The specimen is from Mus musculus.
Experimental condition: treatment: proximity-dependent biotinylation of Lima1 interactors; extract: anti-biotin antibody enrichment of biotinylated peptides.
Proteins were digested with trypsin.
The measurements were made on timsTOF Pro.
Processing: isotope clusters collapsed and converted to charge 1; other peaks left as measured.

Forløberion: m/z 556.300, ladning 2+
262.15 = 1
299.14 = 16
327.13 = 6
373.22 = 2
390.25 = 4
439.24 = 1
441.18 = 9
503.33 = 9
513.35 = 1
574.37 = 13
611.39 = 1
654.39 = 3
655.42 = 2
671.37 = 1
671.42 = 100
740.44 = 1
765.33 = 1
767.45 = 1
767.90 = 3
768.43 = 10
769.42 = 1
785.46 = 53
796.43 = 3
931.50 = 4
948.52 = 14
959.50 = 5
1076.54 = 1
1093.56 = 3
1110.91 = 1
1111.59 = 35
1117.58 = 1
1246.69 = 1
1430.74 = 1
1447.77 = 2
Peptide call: YYNPALKSR - 99%
Matched intensity: 90%
Backbone bonds with an ion: 7 of 8
Measured neutral mass: 1110.585 Da
Residues whose order the peaks leave open: S8-R9
Identified fragments: 262.15 -> y2; 299.14 -> a2; 327.13 -> b2; 373.22 -> y3-NH3; 390.25 -> y3; 441.18 -> b3; 503.33 -> y4; 574.37 -> y5; 654.39 -> y6-NH3; 671.42 -> y6; 767.45 -> y7-H2O; 768.43 -> y7-NH3; 785.46 -> y7; 931.50 -> y8-NH3; 948.52 -> y8; 1111.59 -> precursor